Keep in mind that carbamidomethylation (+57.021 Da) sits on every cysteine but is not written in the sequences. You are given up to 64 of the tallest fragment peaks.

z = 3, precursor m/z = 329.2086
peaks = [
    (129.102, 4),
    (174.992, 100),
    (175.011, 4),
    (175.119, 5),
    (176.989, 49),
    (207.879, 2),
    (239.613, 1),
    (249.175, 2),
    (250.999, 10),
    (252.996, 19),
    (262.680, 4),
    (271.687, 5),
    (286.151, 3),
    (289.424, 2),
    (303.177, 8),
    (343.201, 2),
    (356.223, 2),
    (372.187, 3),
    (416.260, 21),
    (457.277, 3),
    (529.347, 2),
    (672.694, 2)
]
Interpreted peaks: 175.119 y1; 286.151 y2-NH3; 303.177 y2; 416.260 y3; 457.277 b4; 529.347 y4
Ranking: {"IKNTILQR": 0.99}
Modifications: none; Chemical formula: C43H80N14O12; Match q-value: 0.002; Neutral mass: 984.604 Da

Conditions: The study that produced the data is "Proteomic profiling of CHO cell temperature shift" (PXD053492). The sample derives from Cricetulus griseus. The study asks how lowering culture temperature changes the proteome of a monoclonal antibody-producing CHO-K1 cell line. Shake-flask cultures were grown at 37 °C, and after 48 h some flasks were shifted to 31 °C while the others stayed at 37 °C. Cells were sampled for label-free LC-MS/MS proteomics. Cells were lysed in RIPA buffer with sonication, then digested with trypsin by semi-automated SP3. Peptides were separated by nano C18 reversed-phase LC with a 150 min gradient and analysed by Orbitrap DDA (top 20 HCD) in positive mode. Sample conditions: strain: CHO-K1 (monoclonal antibody producing); material: cells; medium: SFM-II; treatment: temperature shift to 31 °C. The sample was digested using trypsin. Precursors were fragmented using HCD; instrument: Orbitrap Eclipse.